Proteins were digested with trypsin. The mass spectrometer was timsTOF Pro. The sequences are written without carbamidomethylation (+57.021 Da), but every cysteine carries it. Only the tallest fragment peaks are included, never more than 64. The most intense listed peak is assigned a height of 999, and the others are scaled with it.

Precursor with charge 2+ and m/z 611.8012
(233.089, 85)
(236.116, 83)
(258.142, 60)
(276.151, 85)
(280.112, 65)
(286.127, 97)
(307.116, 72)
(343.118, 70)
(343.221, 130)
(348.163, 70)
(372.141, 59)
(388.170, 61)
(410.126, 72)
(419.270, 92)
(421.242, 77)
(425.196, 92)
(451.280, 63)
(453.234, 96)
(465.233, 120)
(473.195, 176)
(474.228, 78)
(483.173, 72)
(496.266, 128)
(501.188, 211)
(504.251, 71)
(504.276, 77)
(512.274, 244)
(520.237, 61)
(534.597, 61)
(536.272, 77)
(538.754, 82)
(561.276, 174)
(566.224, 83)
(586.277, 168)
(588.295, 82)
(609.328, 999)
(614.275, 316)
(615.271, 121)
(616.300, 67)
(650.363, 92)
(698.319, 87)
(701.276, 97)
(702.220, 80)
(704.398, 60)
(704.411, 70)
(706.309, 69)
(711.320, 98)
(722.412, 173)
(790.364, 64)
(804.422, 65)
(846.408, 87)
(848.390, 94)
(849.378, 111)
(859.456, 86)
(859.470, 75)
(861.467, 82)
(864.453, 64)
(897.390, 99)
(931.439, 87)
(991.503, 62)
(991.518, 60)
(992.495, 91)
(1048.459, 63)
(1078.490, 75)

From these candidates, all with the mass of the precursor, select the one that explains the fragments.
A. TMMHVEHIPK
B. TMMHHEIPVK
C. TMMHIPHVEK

Choose C, TMMHIPHVEK. Tally of matched b and y ions: 5 for A, 5 for B and 12 for C.

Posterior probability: 99%
Labelled peaks: 276.151 y2; 512.274 y4; 609.328 y5; 722.412 y6; 859.470 y7; 561.276 y9 2+; 233.089 b2; 501.188 b4; 614.275 b5; 711.320 b6; 848.390 b7; 474.228 b8 2+; 538.754 b9 2+; 258.142 y2-H2O; 704.411 y6-H2O; 421.242 y7-H2O 2+; 483.173 b4-H2O; 465.233 b8-H2O 2+; 473.195 a4; 586.277 a5